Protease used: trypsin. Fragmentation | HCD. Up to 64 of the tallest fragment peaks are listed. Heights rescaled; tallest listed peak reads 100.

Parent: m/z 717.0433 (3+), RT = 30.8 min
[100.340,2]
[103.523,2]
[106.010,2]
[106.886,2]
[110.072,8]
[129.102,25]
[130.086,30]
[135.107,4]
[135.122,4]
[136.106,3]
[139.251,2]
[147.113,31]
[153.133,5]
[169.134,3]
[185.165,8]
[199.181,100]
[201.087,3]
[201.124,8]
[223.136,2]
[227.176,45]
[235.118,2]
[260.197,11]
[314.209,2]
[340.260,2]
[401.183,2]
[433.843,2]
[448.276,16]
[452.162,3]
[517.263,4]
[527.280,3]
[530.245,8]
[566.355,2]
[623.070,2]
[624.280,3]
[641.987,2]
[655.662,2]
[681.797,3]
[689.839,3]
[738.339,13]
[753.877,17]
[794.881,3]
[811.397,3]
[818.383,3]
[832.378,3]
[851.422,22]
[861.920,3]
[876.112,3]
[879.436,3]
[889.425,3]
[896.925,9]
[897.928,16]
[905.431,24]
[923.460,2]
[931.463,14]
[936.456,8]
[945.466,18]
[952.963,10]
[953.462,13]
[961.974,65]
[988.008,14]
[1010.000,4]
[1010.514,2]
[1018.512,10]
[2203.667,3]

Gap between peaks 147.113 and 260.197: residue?
The match is leucine or isoleucine (L/I): gap 113.084, residue mass 113.084.

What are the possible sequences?
LLLSTDSARQSREEDTSLK
Reliability: confident, 99%
Runners-up: none

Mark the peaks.
199.181 -> a2, 961.974 -> y17++, 227.176 -> b2, 147.113 -> y1, 130.086 -> y1-NH3, 129.102 -> y1-H2O, 905.431 -> y16++, 851.422 -> b15++, 945.466 -> b17++, 753.877 -> y13++, 448.276 -> y4, 953.462 -> y17-NH3++, 260.197 -> y2, 1018.512 -> y18++, 952.963 -> y17-H2O++, 896.925 -> y16-NH3++, 201.124 -> internal LS, 936.456 -> b17-H2O++, 1010.000 -> y18-NH3++, 861.920 -> y15++, 811.397 -> y14++, 340.260 -> b3, 314.209 -> internal LLS

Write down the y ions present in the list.
y1, y2, y4, y13, y14, y15, y16, y17 and y18.

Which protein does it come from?
Amino acid transporter heavy chain SLC3A2 (Slc3a2, P10852), residues 488 to 506.

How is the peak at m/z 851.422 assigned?
m/z 851.422, ion b15++, the first 15 residues (LLLSTDSARQSREED), charge 2+.